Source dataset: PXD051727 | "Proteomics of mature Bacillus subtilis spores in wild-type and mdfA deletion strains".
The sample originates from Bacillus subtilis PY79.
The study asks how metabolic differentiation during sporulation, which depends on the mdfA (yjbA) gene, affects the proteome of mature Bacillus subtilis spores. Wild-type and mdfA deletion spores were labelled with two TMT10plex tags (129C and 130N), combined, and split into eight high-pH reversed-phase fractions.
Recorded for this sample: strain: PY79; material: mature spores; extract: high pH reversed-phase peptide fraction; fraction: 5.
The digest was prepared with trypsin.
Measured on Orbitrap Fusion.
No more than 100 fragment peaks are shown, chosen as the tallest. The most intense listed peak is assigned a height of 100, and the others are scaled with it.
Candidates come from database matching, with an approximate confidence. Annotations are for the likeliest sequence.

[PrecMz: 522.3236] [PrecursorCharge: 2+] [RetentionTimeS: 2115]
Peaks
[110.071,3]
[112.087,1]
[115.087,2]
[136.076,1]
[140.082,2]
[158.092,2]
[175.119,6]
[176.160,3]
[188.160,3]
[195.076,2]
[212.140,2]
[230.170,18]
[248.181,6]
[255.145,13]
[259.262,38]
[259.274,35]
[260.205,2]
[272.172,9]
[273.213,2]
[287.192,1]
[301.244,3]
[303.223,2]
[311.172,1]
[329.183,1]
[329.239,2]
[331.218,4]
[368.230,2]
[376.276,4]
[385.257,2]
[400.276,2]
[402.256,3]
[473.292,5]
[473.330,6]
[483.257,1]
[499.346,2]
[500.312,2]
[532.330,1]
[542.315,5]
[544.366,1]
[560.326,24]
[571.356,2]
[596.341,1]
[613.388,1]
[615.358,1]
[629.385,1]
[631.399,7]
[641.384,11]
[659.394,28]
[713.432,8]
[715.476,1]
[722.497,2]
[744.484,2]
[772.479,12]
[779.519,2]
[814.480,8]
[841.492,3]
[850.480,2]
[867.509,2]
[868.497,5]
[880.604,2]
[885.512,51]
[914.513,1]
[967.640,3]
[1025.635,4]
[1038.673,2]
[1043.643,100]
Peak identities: 175.12 = y1+, 272.17 = y2+, 385.26 = y3+, 571.36 = y5+, 713.43 = y7+, 331.22 = b1+, 402.26 = b2+, 473.29 = b3+, 560.33 = b4+, 659.39 = b5+, 772.48 = b6+, 158.09 = y1-NH3+, 255.15 = y2-NH3+, 368.23 = y3-NH3+, 542.32 = b4-H2O+, 641.38 = b5-H2O+, 303.22 = a1+, 532.33 = a4+, 631.40 = a5+, 744.48 = a6+, 1043.64 = precursor+, 329.18 = int. AASV, 112.09 = immonium R-NH3, 230.17 = cleaved tag
Rank 1: [+229.1629]-TAASVIPR [0.99]
Calculated monoisotopic mass: 1042.6338 Da
Share of listed intensity explained: 56%
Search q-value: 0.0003
Species: Bacillus subtilis
Residues whose order the peaks leave open: none